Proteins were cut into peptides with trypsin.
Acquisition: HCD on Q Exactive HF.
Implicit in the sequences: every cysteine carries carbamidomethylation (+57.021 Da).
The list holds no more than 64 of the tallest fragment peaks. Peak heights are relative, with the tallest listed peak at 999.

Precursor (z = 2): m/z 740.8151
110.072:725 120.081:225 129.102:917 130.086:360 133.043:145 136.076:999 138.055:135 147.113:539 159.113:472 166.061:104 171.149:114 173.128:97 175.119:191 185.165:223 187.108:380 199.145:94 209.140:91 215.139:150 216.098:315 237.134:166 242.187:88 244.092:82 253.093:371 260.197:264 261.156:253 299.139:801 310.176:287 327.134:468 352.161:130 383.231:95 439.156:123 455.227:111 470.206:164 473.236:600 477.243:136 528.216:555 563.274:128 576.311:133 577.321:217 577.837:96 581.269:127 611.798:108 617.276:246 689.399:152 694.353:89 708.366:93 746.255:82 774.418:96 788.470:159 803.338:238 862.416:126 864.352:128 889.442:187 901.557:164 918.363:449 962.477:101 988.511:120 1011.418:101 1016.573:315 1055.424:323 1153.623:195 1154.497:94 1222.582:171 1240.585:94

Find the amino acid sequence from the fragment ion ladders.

Precursor neutral mass is 1479.616 Da (m/z 740.8151, charge state 2+).

y ladder (C-terminus first), start = water + proton (19.018):
y1 147.113: +128.095 = K
y2 310.176: +163.063 = Y
y3 470.206: +160.030 = C(+57.02)
y4 617.276: +147.070 = F
y 803.338: +186.062 = a gap (could be W, or A + D, or E + G, in either order)
y 918.363: +115.025 = D
y 1055.424: +137.061 = H
y 1154.497: +99.073 = V
Final y -> MH+: 326.13 = perhaps Y + Y

b ladder from the N-terminus, baseline proton = 1.007:
b2 327.134: +326.127 = perhaps Y + Y
b 864.352: +537.218 = a gap, not read here
b 1011.418: +147.066 = F
Gap from the last b ion to MH+ - H2O: 451.19 = a gap, not read here

Reading, N- to C-terminus: {326.127}VHD{186.062}FCYK (unresolved stretches are given as masses).

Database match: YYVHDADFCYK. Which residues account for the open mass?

326.127: YY, 326.127 by calculation
186.062: AD, 186.064 by calculation
Calculated mass 1479.613 Da; observed 1479.616 Da.

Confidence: secure, 99%
Peak identities: Y immonium (136.076), y1-H2O (129.102), a2 (299.139), H immonium (110.072), y8²⁺ (528.216), y1 (147.113), b2 (327.134), y7 (918.363), int HD (253.093), y1-NH3 (130.086), y8 (1055.424), y2 (310.176), y4 (617.276), y6 (803.338), F immonium (120.081), int VH (237.134), y3 (470.206), C(cam) immonium (133.043), int VHD (352.161), b7 (864.352), int HDAD (439.156), b8 (1011.418), y9 (1154.497), int VH-CO (209.140)